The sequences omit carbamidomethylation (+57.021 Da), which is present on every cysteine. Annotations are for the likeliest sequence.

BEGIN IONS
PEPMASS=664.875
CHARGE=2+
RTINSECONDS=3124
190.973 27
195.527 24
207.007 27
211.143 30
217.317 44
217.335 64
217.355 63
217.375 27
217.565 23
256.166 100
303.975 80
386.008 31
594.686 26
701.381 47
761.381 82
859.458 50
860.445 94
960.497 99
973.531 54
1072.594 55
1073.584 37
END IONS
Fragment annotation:
701.38	y6
859.46	y8
960.50	y9
1073.58	y10
256.17	b3
Plausible peptides:
1. AALLTGTPESIQK (prob. 0.90)
Modifications: none; Cleavages seen: 4 of 12; Protein: Protein piccolo (pclob, A0A8M3AJG6); Position in protein: 2010-2022; Organism: Danio rerio; Residues whose order the peaks leave open: A1-L3, G6-T7, P8-K13

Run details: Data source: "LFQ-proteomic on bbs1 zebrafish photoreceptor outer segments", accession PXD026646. The sample analysed here came from Danio rerio. Conditions of this sample: material: photoreceptor outer segments (retina); genotype: bbs1 knockout; time: adult, 5 months; extract: sucrose gradient enriched outer segments. The enzyme used for digestion was trypsin. Fragmentation: HCD; instrument: Q Exactive HF.